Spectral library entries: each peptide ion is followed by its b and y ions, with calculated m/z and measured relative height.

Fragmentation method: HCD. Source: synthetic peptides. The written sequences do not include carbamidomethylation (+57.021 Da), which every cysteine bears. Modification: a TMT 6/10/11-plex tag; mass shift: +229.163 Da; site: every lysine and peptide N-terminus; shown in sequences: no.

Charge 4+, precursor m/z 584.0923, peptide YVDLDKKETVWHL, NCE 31
> 132.102 4 "y1+"
> 269.161 32 "y2+"
> 455.240 6 "y3+"
> 500.310 12 "y8+++"
> 538.652 2 "y9+++"
> 560.338 7 "b8+++"
> 576.347 22 "y10+++"
> 594.020 17 "b9+++"
> 607.329 20 "b3+"
> 627.043 75 "b10+++"
> 689.069 100 "b11+++"
> 720.413 5 "b4+"
> 734.756 14 "b12+++"
> 835.440 6 "b5+"
> 940.061 2 "b10++"

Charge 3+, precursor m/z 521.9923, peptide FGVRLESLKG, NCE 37
> 345.218 38 "b4++"
> 377.239 19 "b1+"
> 433.297 73 "y2+"
> 434.260 31 "b2+"
> 466.282 31 "b6++"
> 509.798 12 "b7++"
> 533.328 46 "b3+"
> 546.381 38 "y3+"
> 566.340 8 "b8++"
> 594.369 35 "y9++"
> 633.413 100 "y4+"
> 689.430 8 "b4+"
> 762.456 46 "y5+"
> 875.540 38 "y6+"
> 931.556 4 "b6+"
> 1131.672 12 "b8+"

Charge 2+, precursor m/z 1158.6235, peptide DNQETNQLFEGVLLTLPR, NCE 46
> 175.119 46 "y1+"
> 272.172 60 "y2+"
> 345.197 100 "b1+"
> 385.256 14 "y3+"
> 459.240 59 "b2+"
> 486.303 10 "y4+"
> 587.299 62 "b3+"
> 599.388 7 "y5+"
> 712.472 5 "y6+"
> 716.341 54 "b4+"
> 817.389 27 "b5+"
> 868.561 16 "y8+"
> 931.432 31 "b6+"
> 1059.490 22 "b7+"
> 1144.672 4 "y10+"
> 1172.574 6 "b8+"

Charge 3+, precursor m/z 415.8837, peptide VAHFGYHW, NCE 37
> 205.097 7 "y1+"
> 269.171 20 "b3++"
> 329.239 52 "b1+"
> 342.156 17 "y2+"
> 342.705 5 "b4++"
> 371.216 18 "b5++"
> 400.276 100 "b2+"
> 459.206 1 "y7++"
> 505.219 5 "y3+"
> 537.335 51 "b3+"
> 562.241 3 "y4+"
> 684.403 7 "b4+"
> 709.309 2 "y5+"
> 741.424 18 "b5+"
> 904.488 3 "b6+"

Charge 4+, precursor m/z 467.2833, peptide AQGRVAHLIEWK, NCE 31
> 281.681 2 "y2++"
> 317.189 12 "b7+++"
> 321.698 1 "b4++"
> 354.884 6 "b8+++"
> 376.276 25 "y1+"
> 392.579 2 "b9+++"
> 406.751 7 "b6++"
> 435.593 6 "b10+++"
> 475.280 100 "b7++"
> 531.822 47 "b8++"
> 562.355 27 "y2+"
> 588.364 6 "b9++"
> 652.885 8 "b10++"
> 691.398 29 "y3+"
> 804.482 4 "y4+"
> 949.553 1 "b7+"

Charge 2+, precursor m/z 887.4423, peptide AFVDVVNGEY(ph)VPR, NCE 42
> 175.119 33 "y1+"
> 272.172 48 "y2+"
> 301.207 74 "b1+"
> 371.240 10 "y3+"
> 448.276 53 "b2+"
> 547.344 17 "b3+"
> 614.270 18 "y4+"
> 662.371 100 "b4+"
> 743.312 3 "y5+"
> 761.440 39 "b5+"
> 800.334 23 "y6+"
> 860.508 19 "b6+"
> 914.377 7 "y7+"
> 974.551 3 "b7+"
> 1013.445 8 "y8+"
> 1031.572 3 "b8+"
> 1112.514 15 "y9+"
> 1160.615 9 "b9+"
> 1227.541 4 "y10+"
> 1473.677 3 "y12+"
> 1599.766 3 "b12+"

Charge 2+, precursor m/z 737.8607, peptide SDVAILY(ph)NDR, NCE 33
> 175.119 100 "y1+"
> 290.146 10 "y2+"
> 317.202 18 "b1+"
> 404.189 5 "y3+"
> 432.229 98 "b2+"
> 531.298 34 "b3+"
> 602.335 58 "b4+"
> 647.219 14 "y4+"
> 715.419 65 "b5+"
> 760.303 22 "y5+"
> 828.503 43 "b6+"
> 873.387 19 "y6+"
> 944.424 30 "y7+"
> 1043.492 47 "y8+"
> 1071.532 11 "b7+"
> 1158.519 11 "y9+"
> 1185.575 7 "b8+"
> 1300.602 36 "b9+"

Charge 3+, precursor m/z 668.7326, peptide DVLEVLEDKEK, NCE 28
> 345.197 13 "b1+"
> 376.276 12 "y1+"
> 431.792 100 "y3++"
> 444.266 10 "b2+"
> 489.305 17 "y4++"
> 505.318 4 "y2+"
> 553.827 4 "y5++"
> 557.350 6 "b3+"
> 610.369 6 "y6++"
> 659.903 15 "y7++"
> 686.392 14 "b4+"
> 724.424 7 "y8++"
> 750.440 4 "b9++"
> 780.966 8 "y9++"
> 785.461 6 "b5+"
> 814.961 4 "b10++"
> 830.500 6 "y10++"
> 898.545 3 "b6+"
> 1027.587 4 "b7+"
> 1142.614 12 "b8+"

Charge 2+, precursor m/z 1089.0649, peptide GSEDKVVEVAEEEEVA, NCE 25
> 503.266 2 "b3+"
> 618.293 14 "b4+"
> 651.869 9 "b8++"
> 701.403 15 "b9++"
> 736.922 12 "b10++"
> 801.443 17 "b11++"
> 865.964 22 "b12++"
> 930.486 32 "b13++"
> 975.551 1 "b5+"
> 995.007 100 "b14++"
> 1044.541 97 "b15++"
> 1074.620 2 "b6+"
> 1173.688 3 "b7+"
> 1302.731 2 "b8+"
> 1401.799 2 "b9+"
> 1559.837 2 "y12+"